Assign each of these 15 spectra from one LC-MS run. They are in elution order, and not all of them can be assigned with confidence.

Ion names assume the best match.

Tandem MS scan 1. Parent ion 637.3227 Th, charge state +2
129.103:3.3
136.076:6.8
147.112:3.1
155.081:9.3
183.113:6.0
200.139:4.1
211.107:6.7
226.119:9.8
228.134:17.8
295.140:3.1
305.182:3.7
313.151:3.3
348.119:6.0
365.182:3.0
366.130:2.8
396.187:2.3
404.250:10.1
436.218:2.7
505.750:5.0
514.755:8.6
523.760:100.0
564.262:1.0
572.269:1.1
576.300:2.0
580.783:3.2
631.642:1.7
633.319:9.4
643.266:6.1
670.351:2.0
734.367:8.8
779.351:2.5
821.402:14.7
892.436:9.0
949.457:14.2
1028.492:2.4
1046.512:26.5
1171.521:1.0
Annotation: no assignments
Peptide: no peptide assigned

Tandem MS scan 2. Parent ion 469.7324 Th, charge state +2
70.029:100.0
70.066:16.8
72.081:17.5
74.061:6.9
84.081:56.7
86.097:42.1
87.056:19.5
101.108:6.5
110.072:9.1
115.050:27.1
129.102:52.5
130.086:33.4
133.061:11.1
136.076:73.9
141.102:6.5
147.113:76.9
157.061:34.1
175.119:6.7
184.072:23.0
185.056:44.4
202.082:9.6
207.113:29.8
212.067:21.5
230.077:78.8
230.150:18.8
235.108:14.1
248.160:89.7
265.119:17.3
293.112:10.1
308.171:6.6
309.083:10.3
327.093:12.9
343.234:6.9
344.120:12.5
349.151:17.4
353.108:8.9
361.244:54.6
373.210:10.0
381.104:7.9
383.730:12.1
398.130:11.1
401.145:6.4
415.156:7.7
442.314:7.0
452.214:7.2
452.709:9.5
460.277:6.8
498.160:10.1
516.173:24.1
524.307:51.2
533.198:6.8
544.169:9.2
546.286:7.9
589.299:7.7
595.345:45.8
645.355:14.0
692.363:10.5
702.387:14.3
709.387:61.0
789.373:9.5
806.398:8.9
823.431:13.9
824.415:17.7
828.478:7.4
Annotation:
ion	m/z
y(1) +K	147.113
y(2) +T	248.160
y(3) +L	361.244
y(4) +Y	524.307
y(5) +A	595.345
y(6) +N	709.387
y(7) +N[Deamidated]	824.415
b(2) +NN[Deamidated]	230.077
b(3) +N	344.120
b(4) +A	415.156
y(1)-H2O	129.102
y(1)-NH3	130.086
y(2)-H2O	230.150
y(3)-H2O	343.234
y(6)-NH3	692.363
y(7)-H2O	806.398
b(2)-H2O	212.067
b(3)-NH3	327.093
b(4)-NH3	398.130
a(1)	87.056
a(2)	202.082
internal-AY-CO	207.113
internal-AY	235.108
internal-NAY	349.151
imm T	74.061
imm K-NH3	84.081
imm L/I	86.097
imm K	101.108
imm Y	136.076
Peptide: NN[Deamidated]NAYLTK
How sure: 55%
Lower-ranked matches: N[Deamidated]NNAYLTK (confidence 45%)

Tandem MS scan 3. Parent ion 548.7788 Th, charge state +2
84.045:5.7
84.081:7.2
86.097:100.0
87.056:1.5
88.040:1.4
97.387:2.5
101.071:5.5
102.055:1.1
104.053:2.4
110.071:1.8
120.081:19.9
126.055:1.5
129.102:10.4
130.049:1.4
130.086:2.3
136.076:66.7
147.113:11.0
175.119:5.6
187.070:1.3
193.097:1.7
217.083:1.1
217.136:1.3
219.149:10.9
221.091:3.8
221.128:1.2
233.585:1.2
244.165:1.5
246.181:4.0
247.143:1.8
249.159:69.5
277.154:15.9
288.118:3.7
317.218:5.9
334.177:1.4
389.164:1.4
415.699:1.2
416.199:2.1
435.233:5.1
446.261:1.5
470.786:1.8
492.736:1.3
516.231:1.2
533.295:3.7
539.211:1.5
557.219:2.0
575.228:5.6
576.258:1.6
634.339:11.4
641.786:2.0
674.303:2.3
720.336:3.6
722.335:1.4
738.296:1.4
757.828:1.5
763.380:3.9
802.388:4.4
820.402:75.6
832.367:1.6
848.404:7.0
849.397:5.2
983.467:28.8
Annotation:
ion	m/z
y(1) +K	147.113
y(2) +V	246.181
y(3) +A	317.218
y(4) +E	446.261
y(5) +S	533.295
y(7) +E[Methyl]S	763.380
y(8) +G	820.402
y(9) +Y	983.467
b(2) +IY	277.154
b(3) +G	334.177
y(1)-H2O	129.102
y(1)-NH3	130.086
y(8)-H2O	802.388
a(2)	249.159
internal-YG-CO	193.097
internal-SE	217.083
internal-YG	221.091
internal-GE[Methyl]S	288.118
imm E-H2O	84.045
imm K-NH3	84.081
imm L/I	86.097
imm E	102.055
imm Y	136.076
Peptide: IYGE[Methyl]SSEAVK
How sure: 30%
Lower-ranked matches: IYGESSE[Methyl]AVK (confidence 5%)

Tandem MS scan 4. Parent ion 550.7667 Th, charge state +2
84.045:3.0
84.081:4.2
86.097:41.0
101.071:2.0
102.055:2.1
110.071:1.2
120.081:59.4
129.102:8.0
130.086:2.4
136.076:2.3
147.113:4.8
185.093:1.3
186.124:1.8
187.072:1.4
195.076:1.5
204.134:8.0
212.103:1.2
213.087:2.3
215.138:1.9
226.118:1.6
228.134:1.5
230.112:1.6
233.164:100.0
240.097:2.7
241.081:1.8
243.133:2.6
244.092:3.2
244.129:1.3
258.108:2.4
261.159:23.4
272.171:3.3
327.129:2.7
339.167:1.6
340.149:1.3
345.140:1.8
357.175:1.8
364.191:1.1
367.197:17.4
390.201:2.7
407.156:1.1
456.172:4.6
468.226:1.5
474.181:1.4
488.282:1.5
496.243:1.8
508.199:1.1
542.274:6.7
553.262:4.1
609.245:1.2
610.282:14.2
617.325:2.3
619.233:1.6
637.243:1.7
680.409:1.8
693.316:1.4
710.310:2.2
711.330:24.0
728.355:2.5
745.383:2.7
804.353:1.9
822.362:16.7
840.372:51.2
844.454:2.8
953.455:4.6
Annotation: no assignments
Peptide: unassigned

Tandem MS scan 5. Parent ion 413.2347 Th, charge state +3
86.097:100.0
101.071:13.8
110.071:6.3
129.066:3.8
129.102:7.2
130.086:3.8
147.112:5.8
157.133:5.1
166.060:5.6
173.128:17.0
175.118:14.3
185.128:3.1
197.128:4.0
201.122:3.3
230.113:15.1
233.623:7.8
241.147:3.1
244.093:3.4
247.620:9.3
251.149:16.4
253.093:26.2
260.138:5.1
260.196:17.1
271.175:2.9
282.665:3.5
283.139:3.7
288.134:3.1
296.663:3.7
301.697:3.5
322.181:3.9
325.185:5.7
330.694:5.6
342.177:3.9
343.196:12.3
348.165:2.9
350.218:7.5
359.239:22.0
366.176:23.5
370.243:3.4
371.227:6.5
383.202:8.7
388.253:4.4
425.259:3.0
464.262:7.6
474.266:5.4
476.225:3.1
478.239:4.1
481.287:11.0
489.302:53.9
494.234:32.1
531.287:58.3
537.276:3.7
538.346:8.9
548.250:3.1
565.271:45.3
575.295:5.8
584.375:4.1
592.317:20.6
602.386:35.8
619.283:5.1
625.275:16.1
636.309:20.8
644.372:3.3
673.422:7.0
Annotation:
ion	m/z
y(1) +R	175.118
y(3) +AL	359.239
y(4) +D	474.266
y(5) +G	531.287
y(6) +I	644.372
b(2) +IH	251.149
b(3) +V	350.218
b(4) +N	464.262
b(5) +Q	592.317
b(5)²⁺	296.663
y(2)-NH3	271.175
b(5)-NH3	575.295
internal-GDA	244.093
internal-VNQ	342.177
imm L/I	86.097
imm Q	101.071
imm H	110.071
Peptide: IHVNQIGDALR picked at isotope +2
How sure: 99%

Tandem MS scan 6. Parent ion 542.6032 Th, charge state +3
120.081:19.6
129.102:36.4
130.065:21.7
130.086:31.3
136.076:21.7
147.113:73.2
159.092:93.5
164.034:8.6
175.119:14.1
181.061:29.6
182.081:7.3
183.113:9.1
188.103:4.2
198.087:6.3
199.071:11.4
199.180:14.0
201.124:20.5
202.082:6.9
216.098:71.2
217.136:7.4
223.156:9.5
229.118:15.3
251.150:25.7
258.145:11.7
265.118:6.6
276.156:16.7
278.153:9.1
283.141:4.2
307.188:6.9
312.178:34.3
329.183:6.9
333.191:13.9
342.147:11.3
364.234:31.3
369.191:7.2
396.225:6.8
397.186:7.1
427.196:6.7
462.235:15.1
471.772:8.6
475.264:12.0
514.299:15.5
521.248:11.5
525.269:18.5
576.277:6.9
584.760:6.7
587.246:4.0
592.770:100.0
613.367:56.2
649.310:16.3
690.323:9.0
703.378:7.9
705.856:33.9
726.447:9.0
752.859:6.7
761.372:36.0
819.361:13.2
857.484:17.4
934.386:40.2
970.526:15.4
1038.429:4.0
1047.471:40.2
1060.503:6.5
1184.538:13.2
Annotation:
ion	m/z
y(1) +K	147.113
y(2) +E	276.156
y(3) +W	462.235
y(4) +N	576.277
y(5) +N	690.323
y(6) +E	819.361
y(7) +N[Deamidated]	934.386
y(8) +L	1047.471
y(9) +H	1184.538
y(9)²⁺	592.770
y(10)²⁺ +I	649.310
y(11)²⁺ +L	705.856
b(2) +SQ	216.098
b(3) +L	329.183
y(1)-H2O	129.102
y(1)-NH3	130.086
y(2)-H2O	258.145
y(12)-NH3²⁺	761.372
b(2)-H2O	198.087
b(2)-NH3	199.071
a(2)	188.103
internal-LN[Deamidated]-CO	201.124
internal-IH-CO	223.156
internal-LN[Deamidated]	229.118
internal-IH	251.150
internal-LIH	364.234
imm W	159.092
Peptide: SQLIHLN[Deamidated]ENNWEK
How sure: 99%
Mass error: +2.0 ppm

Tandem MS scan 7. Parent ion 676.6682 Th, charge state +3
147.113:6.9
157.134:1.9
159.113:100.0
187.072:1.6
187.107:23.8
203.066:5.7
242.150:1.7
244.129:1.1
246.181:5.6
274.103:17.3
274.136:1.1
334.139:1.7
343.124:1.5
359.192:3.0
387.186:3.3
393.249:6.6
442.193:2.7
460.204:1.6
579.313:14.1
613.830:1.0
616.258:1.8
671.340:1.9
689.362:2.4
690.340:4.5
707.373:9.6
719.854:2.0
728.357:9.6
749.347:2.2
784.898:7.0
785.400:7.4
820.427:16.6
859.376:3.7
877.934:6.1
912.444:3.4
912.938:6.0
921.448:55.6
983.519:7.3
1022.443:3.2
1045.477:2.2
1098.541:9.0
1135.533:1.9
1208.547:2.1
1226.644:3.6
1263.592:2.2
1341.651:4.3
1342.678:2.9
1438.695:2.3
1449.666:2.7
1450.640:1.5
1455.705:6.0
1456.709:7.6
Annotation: no assignments
Peptide: unidentified

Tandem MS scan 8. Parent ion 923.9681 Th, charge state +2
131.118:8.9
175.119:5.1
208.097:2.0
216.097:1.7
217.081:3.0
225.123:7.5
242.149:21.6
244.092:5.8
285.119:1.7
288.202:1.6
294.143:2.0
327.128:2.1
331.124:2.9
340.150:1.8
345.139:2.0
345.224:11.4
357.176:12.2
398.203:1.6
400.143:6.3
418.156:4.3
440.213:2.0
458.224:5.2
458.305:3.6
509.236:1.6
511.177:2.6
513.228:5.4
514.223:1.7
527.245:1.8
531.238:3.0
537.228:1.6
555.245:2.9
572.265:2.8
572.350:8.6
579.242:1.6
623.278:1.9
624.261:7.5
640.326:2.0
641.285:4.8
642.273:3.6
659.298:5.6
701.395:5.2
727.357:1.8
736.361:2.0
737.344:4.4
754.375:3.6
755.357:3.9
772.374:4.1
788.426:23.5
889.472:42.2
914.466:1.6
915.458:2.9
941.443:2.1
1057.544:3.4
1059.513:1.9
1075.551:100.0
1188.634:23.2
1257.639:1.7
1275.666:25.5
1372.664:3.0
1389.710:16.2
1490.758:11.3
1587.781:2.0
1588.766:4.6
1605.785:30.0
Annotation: no assignments
Peptide: no confident match

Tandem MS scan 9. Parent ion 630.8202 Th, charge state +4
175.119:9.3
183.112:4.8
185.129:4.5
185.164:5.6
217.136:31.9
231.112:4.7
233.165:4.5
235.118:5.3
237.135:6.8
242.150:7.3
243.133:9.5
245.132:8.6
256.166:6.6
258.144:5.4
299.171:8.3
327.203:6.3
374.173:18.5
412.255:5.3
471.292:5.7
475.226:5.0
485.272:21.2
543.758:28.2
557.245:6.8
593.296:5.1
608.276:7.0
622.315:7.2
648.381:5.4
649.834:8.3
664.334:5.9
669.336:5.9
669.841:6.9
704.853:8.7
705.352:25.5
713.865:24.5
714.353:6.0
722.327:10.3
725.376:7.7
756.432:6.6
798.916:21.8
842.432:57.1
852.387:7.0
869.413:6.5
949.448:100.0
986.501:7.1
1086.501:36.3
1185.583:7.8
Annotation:
ion	m/z
y(1) +R	175.119
y(7)	852.387
y(8) +P	949.448
y(8)²⁺	475.226
y(9) +H	1086.501
y(9)²⁺	543.758
y(10) +V	1185.583
y(10)²⁺	593.296
y(11)²⁺ +L	649.834
y(12)²⁺ +Q	713.865
y(14)²⁺ +GL	798.916
y(15)²⁺ +S	842.432
b(2) +ML	245.132
b(3) +E	374.173
b(5) +FS	608.276
b(6) +N	722.327
y(12)-H2O²⁺	704.853
y(12)-NH3²⁺	705.352
a(2)	217.136
internal-HP	235.118
internal-VH	237.135
internal-LQ	242.150
internal-LE	243.133
internal-ISG	258.144
internal-GLQ	299.171
internal-GLQL	412.255
Peptide: MLEFSNISGLQLVHPTNQNYGR picked at isotope +2
How sure: 99%

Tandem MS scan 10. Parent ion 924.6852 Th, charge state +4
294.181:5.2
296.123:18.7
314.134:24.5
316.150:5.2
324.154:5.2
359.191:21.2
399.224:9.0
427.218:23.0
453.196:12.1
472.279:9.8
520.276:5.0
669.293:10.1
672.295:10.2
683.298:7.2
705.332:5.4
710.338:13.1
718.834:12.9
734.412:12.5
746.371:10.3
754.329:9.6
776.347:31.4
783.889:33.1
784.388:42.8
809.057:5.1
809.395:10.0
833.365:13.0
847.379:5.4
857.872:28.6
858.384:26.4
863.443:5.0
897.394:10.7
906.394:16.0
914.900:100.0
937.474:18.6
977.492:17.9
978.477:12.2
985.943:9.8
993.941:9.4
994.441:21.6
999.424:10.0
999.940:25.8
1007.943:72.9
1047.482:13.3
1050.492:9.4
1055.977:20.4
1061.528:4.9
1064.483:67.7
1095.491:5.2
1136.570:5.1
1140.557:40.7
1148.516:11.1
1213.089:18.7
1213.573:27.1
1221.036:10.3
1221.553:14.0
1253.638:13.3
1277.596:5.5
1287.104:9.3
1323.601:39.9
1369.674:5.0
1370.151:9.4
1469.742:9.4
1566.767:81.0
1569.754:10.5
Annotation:
ion	m/z
y(3) +DPK	359.191
y(4) +L	472.279
y(6) +YV	734.412
y(7) +E	863.443
y(8) +N	977.492
y(9) +Y	1140.557
y(10) +I	1253.638
y(13) +PSE	1566.767
y(13)²⁺	783.889
b(12)²⁺	669.293
b(13)²⁺ +V	718.834
b(14)²⁺ +D	776.347
b(15)²⁺ +Y	857.872
b(16)²⁺ +N	914.900
b(17)²⁺ +W	1007.943
b(17)³⁺	672.295
b(18)²⁺ +L	1064.483
b(21)²⁺ +PSE	1221.036
b(22)²⁺ +I	1277.596
b(16)-NH3²⁺	906.394
b(17)-NH3²⁺	999.424
b(18)-NH3²⁺	1055.977
internal-PSE-H2O	296.123
internal-PSE	314.134
internal-LPSE	427.218
y(13)²⁺ isotope	784.388
Peptide: KHIEMGTSSHNDVDYNWLPSEIYNEYVLDPK picked at isotope +2
How sure: 99%

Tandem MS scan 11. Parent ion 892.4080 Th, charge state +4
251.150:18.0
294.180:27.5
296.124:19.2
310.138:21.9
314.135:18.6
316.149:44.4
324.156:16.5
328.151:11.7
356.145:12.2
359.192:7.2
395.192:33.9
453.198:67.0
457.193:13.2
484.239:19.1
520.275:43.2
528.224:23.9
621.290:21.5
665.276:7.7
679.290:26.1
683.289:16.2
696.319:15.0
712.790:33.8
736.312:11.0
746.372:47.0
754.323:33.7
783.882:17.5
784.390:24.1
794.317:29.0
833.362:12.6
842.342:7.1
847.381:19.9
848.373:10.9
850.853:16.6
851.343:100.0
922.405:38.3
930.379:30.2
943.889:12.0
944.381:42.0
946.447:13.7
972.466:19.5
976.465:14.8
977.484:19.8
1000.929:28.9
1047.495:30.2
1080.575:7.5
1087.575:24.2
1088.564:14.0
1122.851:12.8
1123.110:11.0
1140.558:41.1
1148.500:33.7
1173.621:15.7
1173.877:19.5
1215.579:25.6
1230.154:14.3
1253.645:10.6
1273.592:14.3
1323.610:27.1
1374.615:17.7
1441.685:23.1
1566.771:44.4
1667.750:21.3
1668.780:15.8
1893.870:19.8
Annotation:
ion	m/z
y(3) +DPK	359.192
y(8)	977.484
y(9) +Y	1140.558
y(10) +I	1253.645
y(13) +PSE	1566.771
y(13)²⁺	783.882
b(2) +HI	251.150
b(13)²⁺	712.790
b(14)²⁺ +Y	794.317
b(15)²⁺ +N	851.343
b(16)²⁺ +W	944.381
b(17)²⁺ +L	1000.929
b(15)-H2O²⁺	842.342
b(20)-H2O²⁺	1148.500
internal-PSE-H2O	296.124
internal-PSE	314.135
y(13)²⁺ isotope	784.390
Peptide: HIEMGTSSHN[Deamidated]DVDYNWLPSEIYNEYVLDPK
How sure: 75%

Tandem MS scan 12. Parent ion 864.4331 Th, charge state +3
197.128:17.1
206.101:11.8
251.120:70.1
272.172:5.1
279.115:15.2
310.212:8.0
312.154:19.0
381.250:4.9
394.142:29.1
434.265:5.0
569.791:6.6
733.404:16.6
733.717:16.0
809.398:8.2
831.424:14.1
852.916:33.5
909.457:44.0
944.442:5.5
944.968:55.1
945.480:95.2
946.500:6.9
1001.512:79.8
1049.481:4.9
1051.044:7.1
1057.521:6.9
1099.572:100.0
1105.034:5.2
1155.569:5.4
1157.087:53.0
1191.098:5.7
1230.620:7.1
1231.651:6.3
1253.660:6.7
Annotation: no assignments
Peptide: not identified

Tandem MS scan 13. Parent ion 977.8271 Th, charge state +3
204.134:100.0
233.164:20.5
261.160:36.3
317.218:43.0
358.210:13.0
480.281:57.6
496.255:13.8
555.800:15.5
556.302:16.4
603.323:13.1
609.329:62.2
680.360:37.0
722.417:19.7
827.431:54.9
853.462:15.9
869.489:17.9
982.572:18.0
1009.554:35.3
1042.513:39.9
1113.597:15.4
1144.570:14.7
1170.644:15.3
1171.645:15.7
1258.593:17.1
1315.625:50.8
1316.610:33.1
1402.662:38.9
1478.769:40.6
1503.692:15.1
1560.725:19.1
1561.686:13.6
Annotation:
ion	m/z
y(2) +GK	204.134
y(3) +I	317.218
y(4) +Y	480.281
y(5) +E	609.329
y(6) +A	680.360
y(7) +F	827.431
y(9) +SQ	1042.513
y(11) +DT	1258.593
y(12) +G	1315.625
y(13) +S	1402.662
y(14) +T	1503.692
y(15) +G	1560.725
b(2) +IF	261.160
b(3) +P	358.210
b(8)	869.489
b(9) +I	982.572
b(10) +M	1113.597
b(11) +G	1170.644
a(2)	233.164
b(11) isotope	1171.645
Peptide: IFPLGNNIIMGVTGTSGDTSQFAEYIGK picked at isotope +1
How sure: 99%

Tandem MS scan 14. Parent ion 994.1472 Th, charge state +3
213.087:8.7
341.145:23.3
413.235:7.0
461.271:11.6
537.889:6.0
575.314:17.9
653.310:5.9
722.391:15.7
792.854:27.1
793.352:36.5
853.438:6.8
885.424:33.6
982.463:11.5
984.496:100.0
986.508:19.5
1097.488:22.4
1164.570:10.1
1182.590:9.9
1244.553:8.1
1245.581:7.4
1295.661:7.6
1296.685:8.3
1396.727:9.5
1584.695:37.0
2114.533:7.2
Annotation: no assignments
Peptide: unknown

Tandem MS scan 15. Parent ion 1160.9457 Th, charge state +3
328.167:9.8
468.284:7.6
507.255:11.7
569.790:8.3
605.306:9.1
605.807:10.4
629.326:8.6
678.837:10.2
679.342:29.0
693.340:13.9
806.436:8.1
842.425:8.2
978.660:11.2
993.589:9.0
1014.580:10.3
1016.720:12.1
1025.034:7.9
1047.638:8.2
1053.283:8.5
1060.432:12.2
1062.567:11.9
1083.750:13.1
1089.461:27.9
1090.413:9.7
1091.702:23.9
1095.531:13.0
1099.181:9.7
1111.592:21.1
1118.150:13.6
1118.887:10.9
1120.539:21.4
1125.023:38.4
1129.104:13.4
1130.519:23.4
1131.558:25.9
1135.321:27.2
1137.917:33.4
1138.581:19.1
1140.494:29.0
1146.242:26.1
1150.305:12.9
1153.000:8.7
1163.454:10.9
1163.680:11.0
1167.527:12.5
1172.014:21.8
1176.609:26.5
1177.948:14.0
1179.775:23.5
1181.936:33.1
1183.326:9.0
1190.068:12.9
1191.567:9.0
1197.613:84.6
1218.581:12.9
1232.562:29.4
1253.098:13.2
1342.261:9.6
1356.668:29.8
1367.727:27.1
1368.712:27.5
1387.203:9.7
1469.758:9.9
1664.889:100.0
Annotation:
ion	m/z
y(4)	507.255
y(5) +W	693.340
y(9)	1197.613
y(11) +GI	1367.727
y(14) +PSL	1664.889
b(10)	1138.581
b(10)²⁺	569.790
b(12) +FA	1356.668
b(12)²⁺	678.837
b(13) +I	1469.758
b(10)-H2O	1120.539
b(15)-H2O²⁺	842.425
internal-PSLGI	468.284
b(12)²⁺ isotope	679.342
Peptide: FSPHLLDWAAFAIMTLPSLGIPFFLWWSSK picked at isotope +2
How sure: 90%

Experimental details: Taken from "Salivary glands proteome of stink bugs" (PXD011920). Sample conditions: material: salivary glands (mature females); extract: soluble protein, trypsin digest. Protease used: trypsin. Mass spectrometer used: Q Exactive Plus.